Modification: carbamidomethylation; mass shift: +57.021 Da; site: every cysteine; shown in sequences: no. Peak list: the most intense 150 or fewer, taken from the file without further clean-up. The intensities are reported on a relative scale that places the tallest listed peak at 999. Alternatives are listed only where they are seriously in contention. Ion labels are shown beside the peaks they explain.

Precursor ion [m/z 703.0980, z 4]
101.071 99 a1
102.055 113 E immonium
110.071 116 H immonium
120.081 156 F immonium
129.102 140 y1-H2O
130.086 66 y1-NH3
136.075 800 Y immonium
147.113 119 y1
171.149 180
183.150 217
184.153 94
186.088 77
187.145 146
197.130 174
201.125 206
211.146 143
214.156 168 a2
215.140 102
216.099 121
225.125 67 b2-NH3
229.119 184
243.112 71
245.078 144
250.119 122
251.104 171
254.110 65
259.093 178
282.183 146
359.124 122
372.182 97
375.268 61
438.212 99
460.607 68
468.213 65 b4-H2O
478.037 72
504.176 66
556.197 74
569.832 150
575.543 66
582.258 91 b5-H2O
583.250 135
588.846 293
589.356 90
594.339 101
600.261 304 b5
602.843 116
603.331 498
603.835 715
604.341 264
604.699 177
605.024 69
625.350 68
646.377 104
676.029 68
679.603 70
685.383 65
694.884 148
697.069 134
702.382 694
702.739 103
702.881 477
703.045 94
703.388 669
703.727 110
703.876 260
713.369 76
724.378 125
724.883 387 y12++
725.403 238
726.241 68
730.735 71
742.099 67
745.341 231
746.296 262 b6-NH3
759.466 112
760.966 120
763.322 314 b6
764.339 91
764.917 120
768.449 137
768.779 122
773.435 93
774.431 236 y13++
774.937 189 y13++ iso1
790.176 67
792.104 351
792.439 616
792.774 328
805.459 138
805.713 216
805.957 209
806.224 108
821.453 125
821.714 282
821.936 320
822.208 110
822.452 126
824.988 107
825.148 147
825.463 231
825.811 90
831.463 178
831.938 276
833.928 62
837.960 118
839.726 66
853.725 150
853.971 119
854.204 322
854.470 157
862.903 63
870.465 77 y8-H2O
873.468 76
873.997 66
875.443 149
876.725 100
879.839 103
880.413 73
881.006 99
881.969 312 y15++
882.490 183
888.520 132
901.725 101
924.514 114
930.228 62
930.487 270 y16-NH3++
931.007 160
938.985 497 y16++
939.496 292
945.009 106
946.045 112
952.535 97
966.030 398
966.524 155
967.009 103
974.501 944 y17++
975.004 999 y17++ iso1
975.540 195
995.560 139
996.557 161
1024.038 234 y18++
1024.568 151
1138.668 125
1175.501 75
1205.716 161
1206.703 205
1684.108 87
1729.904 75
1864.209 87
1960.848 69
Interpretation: QLDENYVANTNVFYHIEGSRQALK (prob. 90%)
Error: -7.2 ppm
Share of listed intensity explained: 26%
Neutral mass: 2808.363 Da

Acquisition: The biological material was derived from Homo sapiens. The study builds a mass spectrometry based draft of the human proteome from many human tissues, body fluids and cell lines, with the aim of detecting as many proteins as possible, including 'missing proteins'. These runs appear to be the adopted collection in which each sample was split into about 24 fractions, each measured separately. Digest: trypsin. Frag. method: HCD.